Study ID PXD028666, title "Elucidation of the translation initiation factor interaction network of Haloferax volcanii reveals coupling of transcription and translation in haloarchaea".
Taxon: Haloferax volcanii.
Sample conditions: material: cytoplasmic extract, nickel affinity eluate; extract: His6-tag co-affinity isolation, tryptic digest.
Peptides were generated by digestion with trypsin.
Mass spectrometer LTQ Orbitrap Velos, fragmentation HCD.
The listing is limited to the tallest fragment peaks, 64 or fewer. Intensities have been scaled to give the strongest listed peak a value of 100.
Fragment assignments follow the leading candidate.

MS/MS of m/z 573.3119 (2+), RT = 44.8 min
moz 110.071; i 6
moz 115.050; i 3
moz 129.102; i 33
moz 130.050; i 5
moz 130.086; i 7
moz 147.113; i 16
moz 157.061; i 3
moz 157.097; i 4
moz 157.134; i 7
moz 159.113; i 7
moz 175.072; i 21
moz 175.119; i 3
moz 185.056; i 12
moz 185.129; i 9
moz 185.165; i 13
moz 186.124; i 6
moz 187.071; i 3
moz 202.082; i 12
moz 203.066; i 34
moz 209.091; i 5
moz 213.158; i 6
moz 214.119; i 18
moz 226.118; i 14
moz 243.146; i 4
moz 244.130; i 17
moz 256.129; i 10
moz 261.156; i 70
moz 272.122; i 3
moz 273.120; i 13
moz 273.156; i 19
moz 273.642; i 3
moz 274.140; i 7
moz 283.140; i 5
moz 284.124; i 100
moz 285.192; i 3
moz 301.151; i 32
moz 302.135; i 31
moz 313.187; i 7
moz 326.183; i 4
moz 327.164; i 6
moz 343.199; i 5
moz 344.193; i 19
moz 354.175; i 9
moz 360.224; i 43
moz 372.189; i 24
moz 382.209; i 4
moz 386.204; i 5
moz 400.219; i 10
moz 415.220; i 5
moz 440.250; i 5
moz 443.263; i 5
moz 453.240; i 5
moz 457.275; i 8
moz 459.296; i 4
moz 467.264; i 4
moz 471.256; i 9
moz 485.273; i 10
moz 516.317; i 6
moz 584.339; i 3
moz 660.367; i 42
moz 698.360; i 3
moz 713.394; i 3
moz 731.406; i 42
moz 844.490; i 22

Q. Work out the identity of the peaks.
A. y1 +K 147.113, y2 +N 261.156, y3 +V 360.224, y4 +V 459.296, y5 +G 516.317, y7 +SG 660.367, y8 +A 731.406, y9 +L 844.490, b2 +DS 203.066, b3 +V 302.135, b4 +L 415.220, y1-H2O 129.102, y1-NH3 130.086, y2-H2O 243.146, y2-NH3 244.130, y3-NH3 343.199, y8-H2O 713.394, b2-H2O 185.056, b3-H2O 284.124, a2 175.072, a3 274.140, GG internal 115.050, GV internal 157.097, LA-CO internal 157.134, LA internal 185.129, VL-CO internal 185.165, VN-CO internal 186.124, SGG internal 202.082, VL internal 213.158, VN internal 214.119, ASGG internal 273.120, SGGV internal 301.151, VVN internal 313.187

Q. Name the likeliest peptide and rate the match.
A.
1. DSVLASGGVVNK | 0.99

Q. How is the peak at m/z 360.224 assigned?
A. Peak m/z 360.224 -> y3: the last 3 residues (VNK), charge 1+.

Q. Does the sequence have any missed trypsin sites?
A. It has none.

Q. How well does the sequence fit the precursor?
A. Referenced to the computed m/z of 573.3117, the error is +0.4 ppm.